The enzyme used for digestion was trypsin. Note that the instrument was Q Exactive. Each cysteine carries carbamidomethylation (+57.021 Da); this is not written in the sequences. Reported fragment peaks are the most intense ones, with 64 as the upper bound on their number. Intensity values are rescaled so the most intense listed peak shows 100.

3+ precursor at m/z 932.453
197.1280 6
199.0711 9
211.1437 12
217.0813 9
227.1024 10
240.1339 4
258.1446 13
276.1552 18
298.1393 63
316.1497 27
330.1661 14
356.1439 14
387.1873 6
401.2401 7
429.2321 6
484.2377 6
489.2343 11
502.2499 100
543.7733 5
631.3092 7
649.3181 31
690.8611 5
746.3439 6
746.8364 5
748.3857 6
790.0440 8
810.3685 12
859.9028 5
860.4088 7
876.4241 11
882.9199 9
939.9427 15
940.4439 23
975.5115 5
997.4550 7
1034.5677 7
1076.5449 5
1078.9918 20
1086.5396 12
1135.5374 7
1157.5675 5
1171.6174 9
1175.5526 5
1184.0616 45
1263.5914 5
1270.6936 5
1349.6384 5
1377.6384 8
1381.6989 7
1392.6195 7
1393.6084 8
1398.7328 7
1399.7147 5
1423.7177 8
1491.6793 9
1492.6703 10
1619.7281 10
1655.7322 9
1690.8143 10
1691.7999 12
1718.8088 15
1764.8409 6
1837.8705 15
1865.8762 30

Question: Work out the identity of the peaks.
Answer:
276.1552	y2
502.2499	y4
649.3181	y5
748.3857	y6
975.5115	y8
1423.7177	y11
1764.8409	y14
882.9199	y14++
939.9427	y15++
997.4550	y16++
1078.9918	y17++
1135.5374	y18++
1184.0616	y19++
316.1497	b3
429.2321	b4
1691.7999	b14
258.1446	y2-H2O
387.1873	y3-H2O
484.2377	y4-H2O
631.3092	y5-H2O
1086.5396	y9-H2O
543.7733	y9-H2O++
1175.5526	y19-NH3++
298.1393	b3-H2O
401.2401	a4
199.0711	internal SE-H2O
211.1437	internal LP
217.0813	internal SE
227.1024	internal PE
330.1661	internal SEL
356.1439	internal PEE
489.2343	internal PIYD
940.4439	y15++ iso1

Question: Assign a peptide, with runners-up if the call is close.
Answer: VSELPIYDNPEDRYEVQVFPEEK
Estimated confidence: firm, 99%

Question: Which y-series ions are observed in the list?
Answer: y2, y4, y5, y6, y8, y11, y14, y15, y16, y17, y18 and y19.

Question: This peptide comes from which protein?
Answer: MICOS complex subunit (MEDL_54355, A0A8S3UHE8), residues 15 to 37.